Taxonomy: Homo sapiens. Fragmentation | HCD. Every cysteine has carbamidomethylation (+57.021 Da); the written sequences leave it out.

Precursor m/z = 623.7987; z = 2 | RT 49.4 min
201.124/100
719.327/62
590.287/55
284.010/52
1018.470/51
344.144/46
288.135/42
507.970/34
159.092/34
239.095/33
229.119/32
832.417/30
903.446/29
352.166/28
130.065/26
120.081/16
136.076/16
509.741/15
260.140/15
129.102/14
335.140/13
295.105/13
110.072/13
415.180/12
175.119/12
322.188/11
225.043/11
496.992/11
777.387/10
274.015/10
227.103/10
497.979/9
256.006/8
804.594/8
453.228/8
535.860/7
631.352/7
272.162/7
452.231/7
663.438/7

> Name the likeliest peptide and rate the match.
DLDALEHMFR 99%

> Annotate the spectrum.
{"a2+": 201.124, "y5+": 719.327, "y4+": 590.287, "y8+": 1018.470, "b3+": 344.144, "b2+": 229.119, "y6+": 832.417, "y7+": 903.446, "Imm-F": 120.081, "y8++": 509.741, "Imm-H": 110.072, "b4+": 415.180, "y1+": 175.119, "y2+": 322.188, "y3+": 453.228, "y7++": 452.231}

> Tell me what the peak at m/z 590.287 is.
The peak at m/z 590.287 is the ion y4+, which here means the last 4 residues (HMFR), charge 1+.

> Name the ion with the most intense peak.
Peak at m/z 201.124, assigned a2+: the first 2 residues (DL), charge 1+, minus CO.